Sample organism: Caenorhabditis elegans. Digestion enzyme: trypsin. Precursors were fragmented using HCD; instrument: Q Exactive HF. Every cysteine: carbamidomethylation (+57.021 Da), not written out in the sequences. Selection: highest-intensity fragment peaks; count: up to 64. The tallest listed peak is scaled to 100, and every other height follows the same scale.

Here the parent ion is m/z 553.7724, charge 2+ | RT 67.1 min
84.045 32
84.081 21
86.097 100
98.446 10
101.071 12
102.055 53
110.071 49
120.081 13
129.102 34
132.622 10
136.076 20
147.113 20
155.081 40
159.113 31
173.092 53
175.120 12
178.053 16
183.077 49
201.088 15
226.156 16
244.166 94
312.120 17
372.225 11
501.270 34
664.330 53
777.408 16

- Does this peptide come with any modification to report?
  No reportable modification.

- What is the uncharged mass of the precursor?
  With 1.00728 as the proton mass, (m/z − 1.00728) × 2 = 1105.530 Da.

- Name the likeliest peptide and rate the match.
  - EAELYEQPK (confidence 99%)

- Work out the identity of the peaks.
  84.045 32 imm E-H2O
84.081 21 imm K-NH3
86.097 100 imm L/I
98.446 10 ?
101.071 12 imm Q
102.055 53 a1
110.071 49 ?
120.081 13 ?
129.102 34 y1-H2O
132.622 10 ?
136.076 20 imm Y
147.113 20 y1
155.081 40 ?
159.113 31 ?
173.092 53 a2
175.120 12 ?
178.053 16 ?
183.077 49 b2-H2O
201.088 15 b2
226.156 16 y2-H2O
244.166 94 y2
312.120 17 b3-H2O
372.225 11 y3
501.270 34 y4
664.330 53 y5
777.408 16 y6

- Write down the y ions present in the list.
  y1, y2, y3, y4, y5 and y6.